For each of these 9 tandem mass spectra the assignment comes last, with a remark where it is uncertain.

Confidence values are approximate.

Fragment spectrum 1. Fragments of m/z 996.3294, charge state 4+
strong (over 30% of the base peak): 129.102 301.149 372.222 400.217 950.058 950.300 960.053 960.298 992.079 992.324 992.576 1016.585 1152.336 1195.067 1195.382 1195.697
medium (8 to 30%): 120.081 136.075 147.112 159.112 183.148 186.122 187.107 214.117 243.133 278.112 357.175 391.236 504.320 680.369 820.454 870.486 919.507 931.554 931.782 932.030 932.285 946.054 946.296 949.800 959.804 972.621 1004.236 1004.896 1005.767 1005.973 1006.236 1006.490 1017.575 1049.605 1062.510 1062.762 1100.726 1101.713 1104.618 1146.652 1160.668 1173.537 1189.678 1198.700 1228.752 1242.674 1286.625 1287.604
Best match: SVNVKPLVTHRFPLEKALEAFETFKKGLGLKIMLK (very likely, 90%)
Interpreted peaks:
imm(F) 120.08
y1-H2O 129.10
y1 147.11
a2 159.11
b2 187.11
b3 301.15
a4 372.22
y3 391.24
b4 400.22
y4 504.32
y33⁴⁺ 949.80
y33⁴⁺ iso1 950.06
y9 972.62
precursor-NH3⁴⁺ 992.08
precursor-NH3⁴⁺ iso1 992.32
precursor-NH3⁴⁺ iso2 992.58
b26³⁺ 1004.24
y10 1100.73
y30³⁺ 1152.34

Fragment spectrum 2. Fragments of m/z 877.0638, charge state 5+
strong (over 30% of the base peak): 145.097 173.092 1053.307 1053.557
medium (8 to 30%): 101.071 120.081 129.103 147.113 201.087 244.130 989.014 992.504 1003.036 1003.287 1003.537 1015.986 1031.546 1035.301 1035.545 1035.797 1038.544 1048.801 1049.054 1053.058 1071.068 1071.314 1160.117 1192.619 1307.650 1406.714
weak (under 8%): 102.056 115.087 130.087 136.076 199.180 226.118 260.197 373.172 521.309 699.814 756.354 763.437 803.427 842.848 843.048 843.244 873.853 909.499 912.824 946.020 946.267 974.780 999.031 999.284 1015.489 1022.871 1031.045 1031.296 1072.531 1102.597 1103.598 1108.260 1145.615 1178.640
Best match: TAAENDFVVLKKDVDAAYLNKVELEAKVDSLNDEINFLK (very likely, 90%)
Interpreted peaks:
imm(E) 102.06
imm(F) 120.08
y1-H2O 129.10
y1-NH3 130.09
imm(Y) 136.08
a2 145.10
y1 147.11
b2 173.09
b3-H2O 226.12
b3 244.13
y2 260.20
b4 373.17
y4 521.31
y6 763.44
y14²⁺ 803.43
y24³⁺ 912.82
y17²⁺ 989.01
y8 992.50
y18²⁺ 1038.54
y19²⁺ 1102.60
y30³⁺ 1145.62
y31³⁺ 1178.64
y10 1192.62
y11 1307.65
y12 1406.71

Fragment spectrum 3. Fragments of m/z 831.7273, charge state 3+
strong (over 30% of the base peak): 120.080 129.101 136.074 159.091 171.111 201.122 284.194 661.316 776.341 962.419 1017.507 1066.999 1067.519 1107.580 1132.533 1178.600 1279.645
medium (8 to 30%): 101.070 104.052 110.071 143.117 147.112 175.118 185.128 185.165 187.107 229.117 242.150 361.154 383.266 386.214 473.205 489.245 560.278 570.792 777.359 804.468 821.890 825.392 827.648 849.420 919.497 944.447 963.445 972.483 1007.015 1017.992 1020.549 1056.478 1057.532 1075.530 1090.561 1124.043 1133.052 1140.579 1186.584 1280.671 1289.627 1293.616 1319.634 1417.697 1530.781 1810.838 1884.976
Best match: EVMVDDRLVTMQ[Deamidated]IWDTAGQER (toss-up, 60%); alternatively EVMVDDRLVTMQIWDTAGQER picked at isotope +1 (long shot, 35%)
Either deamidation, or the instrument picked a heavier isotope.
Interpreted peaks (best match):
imm(Q) 101.07
imm(M) 104.05
imm(W) 159.09
y1 175.12
a2 201.12
b2 229.12
y8-NH3²⁺ 473.21
y4 489.25
y5 560.28
b10-H2O²⁺ 570.79
y6 661.32
y7 776.34
y8 962.42
y17²⁺ 1017.99
b9 1057.53
y18²⁺ 1067.52
y9 1075.53
y19-H2O²⁺ 1124.04
y19²⁺ 1133.05
b10-H2O 1140.58
b11 1289.63

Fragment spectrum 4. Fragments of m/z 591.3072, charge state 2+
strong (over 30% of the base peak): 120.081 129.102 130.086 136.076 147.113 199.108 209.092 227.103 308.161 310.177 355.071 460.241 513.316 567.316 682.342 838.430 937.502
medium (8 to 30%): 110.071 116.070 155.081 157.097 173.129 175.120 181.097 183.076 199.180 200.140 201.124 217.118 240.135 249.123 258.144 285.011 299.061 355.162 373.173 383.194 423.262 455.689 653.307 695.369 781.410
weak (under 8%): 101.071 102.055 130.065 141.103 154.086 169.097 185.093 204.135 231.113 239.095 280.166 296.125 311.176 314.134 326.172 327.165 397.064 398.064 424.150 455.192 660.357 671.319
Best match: [Acetyl]-TTVGVDGSLYK (near certain, 99%)
Interpreted peaks:
a1 116.07
y1-H2O 129.10
y1-NH3 130.09
imm(Y) 136.08
y1 147.11
internal VG 157.10
internal TV-CO 173.13
internal TV 201.12
a2 217.12
b2-H2O 227.10
internal TVG-H2O 240.14
internal TVG 258.14
y2 310.18
b3-H2O 326.17
internal DGSL 373.17
b4-H2O 383.19
y3 423.26
y5 567.32
y6 682.34
y7 781.41
y8 838.43
y9 937.50

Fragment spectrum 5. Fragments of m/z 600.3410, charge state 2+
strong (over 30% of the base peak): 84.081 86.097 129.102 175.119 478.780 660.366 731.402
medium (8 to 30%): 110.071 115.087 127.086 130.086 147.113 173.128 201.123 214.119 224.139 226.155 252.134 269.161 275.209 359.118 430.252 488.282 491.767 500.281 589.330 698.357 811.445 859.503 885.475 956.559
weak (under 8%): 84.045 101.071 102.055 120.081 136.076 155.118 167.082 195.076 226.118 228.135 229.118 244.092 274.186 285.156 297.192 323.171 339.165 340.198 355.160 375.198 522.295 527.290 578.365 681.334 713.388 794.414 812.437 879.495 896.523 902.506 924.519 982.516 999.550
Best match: [Carbamyl]-LSPKAATLAER (near certain, 99%)
Interpreted peaks:
imm(E-H2O) 84.05
imm(K-NH3) 84.08
imm(L/I) 86.10
imm(E) 102.06
a1 129.10
y1 175.12
b2-H2O 226.12
internal PK 226.16
internal PKA 297.19
b3-H2O 323.17
y3 375.20
y8²⁺ 430.25
y9²⁺ 478.78
y4 488.28
y10²⁺ 522.30
y5 589.33
y6 660.37
y7-H2O 713.39
y7 731.40
y8 859.50
b9-NH3 879.50
b9 896.52
y9 956.56

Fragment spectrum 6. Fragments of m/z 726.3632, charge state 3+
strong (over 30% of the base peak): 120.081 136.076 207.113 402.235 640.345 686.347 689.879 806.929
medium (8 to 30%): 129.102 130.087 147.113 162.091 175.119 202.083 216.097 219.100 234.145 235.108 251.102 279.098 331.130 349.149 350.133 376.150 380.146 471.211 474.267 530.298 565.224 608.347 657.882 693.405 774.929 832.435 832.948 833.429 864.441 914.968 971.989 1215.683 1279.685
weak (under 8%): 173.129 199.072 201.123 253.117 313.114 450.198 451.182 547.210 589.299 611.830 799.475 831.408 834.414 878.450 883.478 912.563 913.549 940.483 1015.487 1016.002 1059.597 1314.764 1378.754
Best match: FSNTDYAVGYM[Oxidation]LRLGAPASK (near certain, 99%)
Interpreted peaks:
imm(F) 120.08
y1-H2O 129.10
y1-NH3 130.09
imm(Y) 136.08
y1 147.11
internal SN 202.08
a2 207.11
internal NT 216.10
y2 234.15
b2 235.11
internal DY-CO 251.10
internal DY 279.10
b3 349.15
internal DYA 350.13
internal TDY 380.15
y4 402.24
b4 450.20
internal TDYA 451.18
y6 530.30
b5-H2O 547.21
b5 565.22
y12-CH4SO²⁺ 608.35
y11²⁺ 611.83
y12²⁺ 640.35
y13-CH4SO²⁺ 657.88
y13²⁺ 689.88
y15-CH4SO²⁺ 774.93
y8 799.48
y15²⁺ 806.93
y16²⁺ 864.44
y9 912.56
y17²⁺ 914.97
y18²⁺ 971.99
y10 1059.60
y12-CH4SO 1215.68
y12 1279.69
y13 1378.75

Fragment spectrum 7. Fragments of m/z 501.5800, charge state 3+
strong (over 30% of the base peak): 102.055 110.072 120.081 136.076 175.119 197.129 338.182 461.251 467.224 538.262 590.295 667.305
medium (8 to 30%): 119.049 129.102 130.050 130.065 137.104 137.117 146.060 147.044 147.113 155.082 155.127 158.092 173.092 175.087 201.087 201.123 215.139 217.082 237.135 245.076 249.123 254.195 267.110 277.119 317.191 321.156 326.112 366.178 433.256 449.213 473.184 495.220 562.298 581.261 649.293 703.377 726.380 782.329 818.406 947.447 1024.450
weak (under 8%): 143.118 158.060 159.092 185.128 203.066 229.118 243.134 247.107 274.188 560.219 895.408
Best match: Q[Deamidated]LVHELDEAEYR (likely, 80%); alternatively QLVHELDEAEYR picked at isotope +1 (long shot, 10%)
Either deamidation, or the instrument picked a heavier isotope.
Interpreted peaks (best match):
a1 102.06
imm(H) 110.07
imm(Y) 136.08
y1-NH3 158.09
internal EA-CO 173.09
y1 175.12
internal EA 201.09
internal LD-CO 201.12
a2 215.14
internal DE-CO 217.08
internal LD 229.12
internal VH 237.14
b2 243.13
internal DE 245.08
internal HE 267.11
y2-NH3 321.16
y2 338.18
internal VHE 366.18
y3-H2O 449.21
b4-H2O 461.25
y3 467.22
internal HELD 495.22
y4 538.26
y9²⁺ 581.26
b5-H2O 590.30
y5-H2O 649.29
y5 667.31
b6-H2O 703.38
y6 782.33
b7-H2O 818.41
y7 895.41
b8-H2O 947.45
y8 1024.45

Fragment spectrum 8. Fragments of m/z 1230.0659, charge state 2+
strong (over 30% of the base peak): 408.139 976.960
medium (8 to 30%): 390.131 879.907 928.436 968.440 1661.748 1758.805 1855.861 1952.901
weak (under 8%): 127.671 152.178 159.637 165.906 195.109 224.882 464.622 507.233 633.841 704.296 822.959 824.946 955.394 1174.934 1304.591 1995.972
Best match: [Acetyl]-SYDVPPPPMEPDHPFYSNISK (very likely, 90%)
Interpreted peaks:
b3-H2O 390.13
b3 408.14
y15²⁺ 879.91
y16²⁺ 928.44
y17-NH3²⁺ 968.44
y17²⁺ 976.96
y14 1661.75
y15 1758.81
y16 1855.86
y17 1952.90

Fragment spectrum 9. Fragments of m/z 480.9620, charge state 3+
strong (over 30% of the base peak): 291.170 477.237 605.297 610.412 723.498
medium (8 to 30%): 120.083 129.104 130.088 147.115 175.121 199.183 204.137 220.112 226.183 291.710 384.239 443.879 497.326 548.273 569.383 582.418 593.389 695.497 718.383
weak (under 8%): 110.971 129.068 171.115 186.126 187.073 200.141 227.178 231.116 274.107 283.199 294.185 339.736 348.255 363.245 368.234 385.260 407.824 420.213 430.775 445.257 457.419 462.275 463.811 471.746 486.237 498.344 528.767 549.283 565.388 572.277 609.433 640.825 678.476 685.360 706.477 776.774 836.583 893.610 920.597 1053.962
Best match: [Carbamyl]-LVKILLLGAGESGK (near certain, 99%)
Interpreted peaks:
a1 129.10
y1-NH3 130.09
y1 147.12
y2-H2O 186.13
y2 204.14
internal GES 274.11
y3 291.17
y4 420.21
y5 477.24
y6 548.27
y7 605.30
y8 718.38

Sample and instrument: Source organism: Homo sapiens. Proteins were cut into peptides with trypsin. The data were collected using HCD fragmentation.